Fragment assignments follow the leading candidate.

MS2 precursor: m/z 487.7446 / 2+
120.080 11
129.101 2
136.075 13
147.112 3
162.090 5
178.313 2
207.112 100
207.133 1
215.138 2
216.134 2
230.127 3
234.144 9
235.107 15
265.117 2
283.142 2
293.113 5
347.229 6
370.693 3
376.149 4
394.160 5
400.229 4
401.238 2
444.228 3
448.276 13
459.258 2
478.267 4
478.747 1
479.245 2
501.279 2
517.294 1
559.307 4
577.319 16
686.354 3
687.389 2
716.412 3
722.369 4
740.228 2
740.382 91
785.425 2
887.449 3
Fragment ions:
147.112	y1 +K
234.144	y2 +S
347.229	y3 +L
448.276	y4 +T
577.319	y5 +E
740.382	y6 +Y
370.693	y6++
887.449	y7 +F
444.228	y7++
235.107	b2 +SF
129.101	y1-H2O
216.134	y2-H2O
559.307	y5-H2O
722.369	y6-H2O
207.112	a2
215.138	int. TL
265.117	int. YE-CO
293.113	int. YE
376.149	int. YET-H2O
394.160	int. YET
120.080	imm(F)
136.075	imm(Y)
Rank 1: SFYETLSK
Chance of being right: 0.99
Elemental formula: C45H67N9O15; Theoretical neutral mass: 973.4757 Da; Explained intensity: 88%; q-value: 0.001; Order not shown by the fragments: none

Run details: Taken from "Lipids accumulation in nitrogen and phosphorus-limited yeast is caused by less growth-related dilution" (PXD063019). Species in the dataset: Yarrowia lipolytica and Rhodotorula toruloides. Proteins were subjected to digestion with trypsin. Ion dissociation was performed by HCD.